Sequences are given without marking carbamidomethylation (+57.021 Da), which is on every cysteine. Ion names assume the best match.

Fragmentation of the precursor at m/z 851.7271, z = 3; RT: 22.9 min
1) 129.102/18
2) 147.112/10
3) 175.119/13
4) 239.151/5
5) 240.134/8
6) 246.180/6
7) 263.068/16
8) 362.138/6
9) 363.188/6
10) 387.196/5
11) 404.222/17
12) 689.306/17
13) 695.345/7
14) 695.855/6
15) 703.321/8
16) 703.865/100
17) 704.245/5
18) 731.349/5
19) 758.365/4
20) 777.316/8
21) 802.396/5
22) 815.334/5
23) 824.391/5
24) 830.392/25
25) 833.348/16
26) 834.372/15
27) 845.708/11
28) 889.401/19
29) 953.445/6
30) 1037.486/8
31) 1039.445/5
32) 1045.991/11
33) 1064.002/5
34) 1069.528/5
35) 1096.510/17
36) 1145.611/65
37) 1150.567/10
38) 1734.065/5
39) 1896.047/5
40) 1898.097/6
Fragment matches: 147.112: y1, 363.188: y3, 834.372: y7, 889.401: y18++, 953.445: y19++, 1045.991: y21++, 1096.510: y22++, 263.068: b2, 362.138: b3, 1039.445: b21++, 129.102: y1-H2O, 1037.486: y21-NH3++, 830.392: precursor-CH4SO+++, 845.708: precursor-H2O+++
Peptide call: DM[Oxidation]VTGQKPGHGAGTGHATDDQISEK
Confidence in the match: fairly high, 90%
Modifications: oxidation on M2; Matched intensity: 33%; Backbone bonds with an ion: 9 of 24; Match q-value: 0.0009; Protein's organism: Marchantia polymorpha; Order not fixed by the main ion series: D1-M2, G5-Q6, P8-T18, D19-Q21, S23-E24

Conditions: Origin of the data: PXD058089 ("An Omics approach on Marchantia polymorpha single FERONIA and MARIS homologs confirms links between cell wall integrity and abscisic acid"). This sample is of Marchantia polymorpha origin. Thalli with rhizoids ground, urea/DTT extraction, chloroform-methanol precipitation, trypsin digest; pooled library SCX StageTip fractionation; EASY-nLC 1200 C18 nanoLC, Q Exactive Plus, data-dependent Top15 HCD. The sample: run type: fraction series; material: thallus with rhizoids; pooled conditions: Tak-1, Tak-2, Mpfer-1, Mpmri-1; extract: strong cation exchange fractionation; fraction: SCX fraction 7. Proteolysis: trypsin. Precursors were fragmented using HCD; instrument: Q Exactive Plus.